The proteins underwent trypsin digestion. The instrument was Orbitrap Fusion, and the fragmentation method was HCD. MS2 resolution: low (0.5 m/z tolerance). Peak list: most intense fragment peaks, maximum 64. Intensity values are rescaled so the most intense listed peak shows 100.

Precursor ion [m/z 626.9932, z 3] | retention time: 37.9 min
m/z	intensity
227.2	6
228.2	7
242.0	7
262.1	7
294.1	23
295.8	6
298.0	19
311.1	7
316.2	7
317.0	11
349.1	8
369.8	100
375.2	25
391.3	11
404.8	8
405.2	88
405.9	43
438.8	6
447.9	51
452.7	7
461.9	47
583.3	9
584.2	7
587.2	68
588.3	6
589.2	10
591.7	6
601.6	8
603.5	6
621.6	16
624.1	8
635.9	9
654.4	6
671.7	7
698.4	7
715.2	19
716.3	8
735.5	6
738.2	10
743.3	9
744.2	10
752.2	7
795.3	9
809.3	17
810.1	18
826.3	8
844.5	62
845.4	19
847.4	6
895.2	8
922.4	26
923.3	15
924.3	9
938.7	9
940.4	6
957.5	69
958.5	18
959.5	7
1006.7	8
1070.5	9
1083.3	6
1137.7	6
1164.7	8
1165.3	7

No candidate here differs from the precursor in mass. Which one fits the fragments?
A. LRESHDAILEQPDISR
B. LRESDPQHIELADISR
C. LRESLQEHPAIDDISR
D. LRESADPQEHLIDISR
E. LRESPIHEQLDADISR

A, i.e. LRESHDAILEQPDISR. b and y ions with a match: 15 for A, 8 for B, 3 for C, 5 for D and 5 for E.

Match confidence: confident
Explained peaks: {"y2": 262.1, "y5(2+)": 294.1, "b6(2+)": 369.8, "y3": 375.2, "b7(2+)": 405.2, "b8-H2O(2+)": 452.7, "b8(2+)": 461.9, "y5": 587.2, "y5 M+1": 588.3, "b6": 738.2, "b7": 809.3, "y7-H2O": 826.3, "y7": 844.5, "y7 M+1": 845.4, "b8": 922.4, "b8 M+1": 923.3, "y8-NH3": 940.4, "y8": 957.5, "y8 M+1": 958.5, "y9": 1070.5, "b10": 1164.7}